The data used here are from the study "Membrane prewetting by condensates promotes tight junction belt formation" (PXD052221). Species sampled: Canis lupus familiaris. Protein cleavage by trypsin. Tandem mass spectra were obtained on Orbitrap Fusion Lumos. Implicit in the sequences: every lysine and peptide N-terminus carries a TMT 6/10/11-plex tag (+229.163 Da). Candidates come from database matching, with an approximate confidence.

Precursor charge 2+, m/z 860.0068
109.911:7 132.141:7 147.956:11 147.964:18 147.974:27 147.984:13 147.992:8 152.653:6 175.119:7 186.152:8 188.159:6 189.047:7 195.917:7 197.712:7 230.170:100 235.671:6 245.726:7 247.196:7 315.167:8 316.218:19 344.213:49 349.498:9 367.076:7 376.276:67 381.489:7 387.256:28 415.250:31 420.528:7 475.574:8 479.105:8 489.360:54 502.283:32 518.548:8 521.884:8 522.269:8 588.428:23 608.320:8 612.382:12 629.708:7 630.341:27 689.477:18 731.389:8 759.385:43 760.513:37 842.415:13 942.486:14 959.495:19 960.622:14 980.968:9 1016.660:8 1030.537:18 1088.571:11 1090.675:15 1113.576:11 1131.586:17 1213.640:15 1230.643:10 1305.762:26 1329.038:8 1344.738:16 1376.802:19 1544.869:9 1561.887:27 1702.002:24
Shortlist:
1. NASQETVATVLK (prob. 0.99)
Calculated monoisotopic mass: 1717.9980 Da; Precursor mass error: +0.6 ppm; Share of listed intensity explained: 58%; Backbone bonds with an ion: 10 of 11; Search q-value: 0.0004
What each peak is:
- 376.276: y1
- 489.360: y2
- 588.428: y3
- 689.477: y4
- 760.513: y5
- 960.622: y7
- 344.213: b1
- 415.250: b2
- 502.283: b3
- 630.341: b4
- 759.385: b5
- 959.495: b7
- 1030.537: b8
- 1131.586: b9
- 1230.643: b10
- 842.415: b6-H2O
- 1113.576: b9-H2O
- 316.218: a1
- 387.256: a2
- 731.389: a5
- 230.170: cleaved tag